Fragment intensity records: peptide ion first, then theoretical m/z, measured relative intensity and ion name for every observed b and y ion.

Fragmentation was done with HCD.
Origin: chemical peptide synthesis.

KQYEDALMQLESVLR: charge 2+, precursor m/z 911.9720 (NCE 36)
175.119   49 "y_1" / 257.161   28 "b_2" / 288.203   12 "y_2" / 387.271   6 "y_3" / 420.224   13 "b_3"
474.303   53 "y_4" / 549.267   8 "b_4" / 603.346   25 "y_5" / 664.294   9 "b_5" / 716.430   38 "y_6"
735.331   7 "b_6" / 844.489   55 "y_7" / 848.415   11 "b_7" / 975.529   100 "y_8" / 979.455   4 "b_8"
1088.613   56 "y_9" / 1107.514   2 "b_9" / 1159.650   98 "y_10" / 1274.677   71 "y_11" / 1403.720   44 "y_12"
1566.783   69 "y_13" / 1694.842   6 "y_14"

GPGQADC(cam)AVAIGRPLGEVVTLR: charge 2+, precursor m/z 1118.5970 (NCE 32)
155.081   3 "b_2" / 175.119   30 "y_1" / 212.103   2 "b_3" / 288.203   4 "y_2" / 340.162   5 "b_4"
389.251   4 "y_3" / 411.199   3 "b_5" / 488.319   3 "y_4" / 526.226   4 "b_6" / 587.388   16 "y_5"
686.256   2 "b_7" / 690.920   2 "y_13(2+)" / 740.454   4 "y_14(2+)" / 757.293   3 "b_8" / 773.452   4 "y_7"
775.972   5 "y_15(2+)" / 825.407   1 "b_17(2+)" / 855.988   100 "y_16(2+)" / 913.501   4 "y_17(2+)" / 924.475   2 "b_19(2+)"
927.399   4 "b_10" / 949.020   2 "y_18(2+)" / 974.999   1 "b_20(2+)" / 983.588   24 "y_9" / 1013.049   2 "y_19(2+)"
1040.483   3 "b_11" / 1041.560   32 "y_20(2+)" / 1090.086   4 "y_21(2+)" / 1196.711   2 "y_11" / 1253.606   8 "b_13"
1309.795   1 "y_12" / 1520.764   1 "b_16" / 1649.806   5 "b_17"

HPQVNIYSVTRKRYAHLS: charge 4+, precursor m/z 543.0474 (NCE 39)
106.050   7 "y_1" / 110.071   100 "H immonium" / 182.092   1 "b_3(2+)" / 214.119   4 "y_4(2+)" / 219.134   6 "y_2"
235.119   32 "b_2" / 288.648   2 "b_5(2+)" / 356.193   3 "y_3" / 363.178   13 "b_3" / 462.246   11 "b_4"
515.799   2 "y_8(2+)" / 566.323   2 "y_9(2+)" / 576.289   17 "b_5" / 605.332   4 "b_15(3+)" / 615.857   5 "y_10(2+)"
645.690   4 "y_16(3+)" / 651.018   2 "b_16(3+)" / 659.373   23 "y_11(2+)" / 689.373   6 "b_6" / 740.905   21 "y_12(2+)"
746.394   2 "y_6" / 797.447   6 "y_13(2+)" / 854.468   7 "y_14(2+)" / 874.489   2 "y_7" / 904.002   7 "y_15(2+)"
907.495   4 "b_15(2+)" / 968.032   4 "y_16(2+)"